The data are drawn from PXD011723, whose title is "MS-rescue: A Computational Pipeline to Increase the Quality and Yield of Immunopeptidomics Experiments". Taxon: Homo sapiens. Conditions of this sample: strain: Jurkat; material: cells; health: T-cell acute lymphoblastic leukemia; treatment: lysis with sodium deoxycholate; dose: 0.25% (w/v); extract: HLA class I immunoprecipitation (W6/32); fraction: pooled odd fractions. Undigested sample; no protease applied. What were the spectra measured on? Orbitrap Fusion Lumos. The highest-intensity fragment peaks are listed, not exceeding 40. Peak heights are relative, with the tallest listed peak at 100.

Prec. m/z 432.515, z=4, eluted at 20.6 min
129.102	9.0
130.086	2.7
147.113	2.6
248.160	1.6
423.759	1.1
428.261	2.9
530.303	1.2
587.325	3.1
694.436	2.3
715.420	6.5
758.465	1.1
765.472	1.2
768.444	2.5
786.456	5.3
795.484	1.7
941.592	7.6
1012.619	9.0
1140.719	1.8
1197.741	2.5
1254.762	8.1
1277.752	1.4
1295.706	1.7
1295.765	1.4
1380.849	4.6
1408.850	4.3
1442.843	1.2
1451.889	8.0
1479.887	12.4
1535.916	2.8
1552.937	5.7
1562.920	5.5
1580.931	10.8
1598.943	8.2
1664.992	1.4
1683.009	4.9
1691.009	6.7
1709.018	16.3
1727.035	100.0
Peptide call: RKSTGGKAPRKQLATK (confidence 0.99)
Modified residues: none; Molecular formula: C73H135N27O21; Backbone bonds with an ion: 10 of 15; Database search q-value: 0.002
Matched peaks: 129.102: y1-H2O; 130.086: y1-NH3; 147.113: y1; 248.160: y2; 428.261: precursor-NH3++++; 530.303: b5; 587.325: b6; 694.436: internal-PRKQLA; 715.420: b7; 758.465: a8; 768.444: b8-H2O; 786.456: b8; 941.592: y8; 1012.619: y9; 1140.719: y10; 1197.741: y11; 1254.762: y12; 1277.752: b12-H2O; 1295.765: b12; 1380.849: a13; 1408.850: b13; 1442.843: y14; 1451.889: a14; 1479.887: b14; 1552.937: y15-H2O; 1562.920: b15-H2O; 1580.931: b15; 1727.035: precursor